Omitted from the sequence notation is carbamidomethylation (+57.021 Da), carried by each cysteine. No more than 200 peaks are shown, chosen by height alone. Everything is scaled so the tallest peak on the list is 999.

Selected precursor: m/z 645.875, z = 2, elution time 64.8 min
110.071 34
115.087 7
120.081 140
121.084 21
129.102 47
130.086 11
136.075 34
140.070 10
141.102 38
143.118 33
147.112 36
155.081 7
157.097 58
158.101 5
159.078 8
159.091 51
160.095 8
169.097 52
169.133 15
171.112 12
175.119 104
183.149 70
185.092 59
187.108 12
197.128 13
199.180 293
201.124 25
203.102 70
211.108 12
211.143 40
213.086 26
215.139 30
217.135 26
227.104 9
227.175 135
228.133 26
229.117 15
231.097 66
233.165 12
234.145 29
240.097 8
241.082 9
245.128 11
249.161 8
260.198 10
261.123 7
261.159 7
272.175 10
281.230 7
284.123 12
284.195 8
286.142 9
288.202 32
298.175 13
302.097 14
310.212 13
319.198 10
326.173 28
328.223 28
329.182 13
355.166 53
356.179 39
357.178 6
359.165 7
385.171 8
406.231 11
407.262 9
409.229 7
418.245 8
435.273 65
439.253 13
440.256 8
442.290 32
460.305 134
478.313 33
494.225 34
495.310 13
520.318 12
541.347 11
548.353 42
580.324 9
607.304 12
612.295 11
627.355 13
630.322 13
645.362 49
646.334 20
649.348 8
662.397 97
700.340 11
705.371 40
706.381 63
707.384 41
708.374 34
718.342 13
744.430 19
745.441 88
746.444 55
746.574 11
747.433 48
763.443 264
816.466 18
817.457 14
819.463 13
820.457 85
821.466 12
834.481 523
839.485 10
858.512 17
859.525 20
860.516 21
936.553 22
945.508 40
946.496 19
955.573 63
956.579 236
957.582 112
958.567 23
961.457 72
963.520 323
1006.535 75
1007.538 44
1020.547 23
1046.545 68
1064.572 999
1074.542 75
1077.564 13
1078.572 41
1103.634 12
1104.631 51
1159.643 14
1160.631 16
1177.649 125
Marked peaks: 175.119 = y1, 288.202 = y2, 435.273 = y3, 548.353 = y4, 662.397 = y5, 763.443 = y6, 834.481 = y7, 963.520 = y8, 1064.572 = y9, 1177.649 = y10, 227.175 = b2, 328.223 = b3, 418.245 = y3-17, 745.441 = y6-18, 816.466 = y7-18, 817.457 = y7-17, 409.229 = y7-17^2+, 945.508 = y8-18, 946.496 = y8-17, 1159.643 = y10-18, 1160.631 = y10-17, 580.324 = y10-18^2+, 310.212 = b3-18, 439.253 = b4-18, 199.180 = a2, 197.128 = LT-18 internal, 203.102 = TE-28 internal, 213.086 = TE-18 internal, 215.139 = LT internal, 228.133 = NL internal, 231.097 = TE internal, 233.165 = LF-28 internal, 261.159 = LF internal, 329.182 = TNL internal, 120.081 = imm F, 121.084 = imm F isotope, 440.256 = b4-18 isotope, 746.444 = y6-18 isotope
Call: ILTEATNLFLR (near certain)
PTMs: none
Molecular formula: C59H99N15O17
Calculated monoisotopic mass: 1289.7343 Da
Observed mass: 1289.735 Da

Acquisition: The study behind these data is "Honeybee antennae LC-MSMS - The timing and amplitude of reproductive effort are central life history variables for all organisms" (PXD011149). Derived from Apis mellifera. Nurse bee antennae homogenized in liquid nitrogen, urea/thiourea/CHAPS lysis, trypsin digestion, high pH reversed-phase fractionation into 7 fractions; nano-LC-MS/MS on Q Exactive HF with EASY-nLC 1200; label-free quantification in PEAKS. Protease: trypsin.